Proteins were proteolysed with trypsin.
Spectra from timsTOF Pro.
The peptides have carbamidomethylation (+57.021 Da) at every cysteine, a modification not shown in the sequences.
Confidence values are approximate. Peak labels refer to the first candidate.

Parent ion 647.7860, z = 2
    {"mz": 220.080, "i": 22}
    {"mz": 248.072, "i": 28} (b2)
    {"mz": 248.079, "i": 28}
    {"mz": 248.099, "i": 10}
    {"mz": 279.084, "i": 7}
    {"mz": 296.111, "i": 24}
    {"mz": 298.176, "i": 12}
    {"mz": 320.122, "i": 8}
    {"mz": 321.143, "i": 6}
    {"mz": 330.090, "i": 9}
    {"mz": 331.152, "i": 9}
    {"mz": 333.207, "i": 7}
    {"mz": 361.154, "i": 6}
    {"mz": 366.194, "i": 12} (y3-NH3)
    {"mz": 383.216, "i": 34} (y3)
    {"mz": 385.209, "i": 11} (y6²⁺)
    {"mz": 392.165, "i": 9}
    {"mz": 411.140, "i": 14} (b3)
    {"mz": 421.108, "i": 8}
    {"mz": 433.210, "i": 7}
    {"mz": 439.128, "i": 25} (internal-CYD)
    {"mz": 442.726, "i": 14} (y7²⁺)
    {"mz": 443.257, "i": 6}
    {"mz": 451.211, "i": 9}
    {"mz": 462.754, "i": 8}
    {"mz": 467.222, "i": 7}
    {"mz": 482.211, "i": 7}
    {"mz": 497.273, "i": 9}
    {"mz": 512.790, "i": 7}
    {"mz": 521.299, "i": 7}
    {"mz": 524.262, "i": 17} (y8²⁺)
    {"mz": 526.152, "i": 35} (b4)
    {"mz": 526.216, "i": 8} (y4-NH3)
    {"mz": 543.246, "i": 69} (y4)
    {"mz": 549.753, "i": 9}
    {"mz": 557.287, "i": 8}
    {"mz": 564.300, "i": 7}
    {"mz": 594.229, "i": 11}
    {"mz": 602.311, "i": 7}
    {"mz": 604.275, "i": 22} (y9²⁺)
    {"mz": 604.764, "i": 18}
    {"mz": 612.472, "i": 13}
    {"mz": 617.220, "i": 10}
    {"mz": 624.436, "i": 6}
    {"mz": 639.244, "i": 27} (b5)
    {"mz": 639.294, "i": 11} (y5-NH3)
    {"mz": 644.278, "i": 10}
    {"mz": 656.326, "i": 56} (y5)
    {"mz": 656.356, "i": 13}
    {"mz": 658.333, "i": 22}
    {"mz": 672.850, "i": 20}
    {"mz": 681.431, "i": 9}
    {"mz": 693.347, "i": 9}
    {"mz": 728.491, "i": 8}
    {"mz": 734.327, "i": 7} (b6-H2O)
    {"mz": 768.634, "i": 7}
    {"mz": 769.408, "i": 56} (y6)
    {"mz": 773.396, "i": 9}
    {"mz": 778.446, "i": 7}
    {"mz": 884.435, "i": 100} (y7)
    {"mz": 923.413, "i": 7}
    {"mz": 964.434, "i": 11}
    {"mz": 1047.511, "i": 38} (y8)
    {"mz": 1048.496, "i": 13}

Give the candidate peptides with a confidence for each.
SCYDLLCHAR [confident, 99%]

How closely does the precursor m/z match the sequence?
The mass error is -1.5 ppm, as the calculated m/z is 647.7870.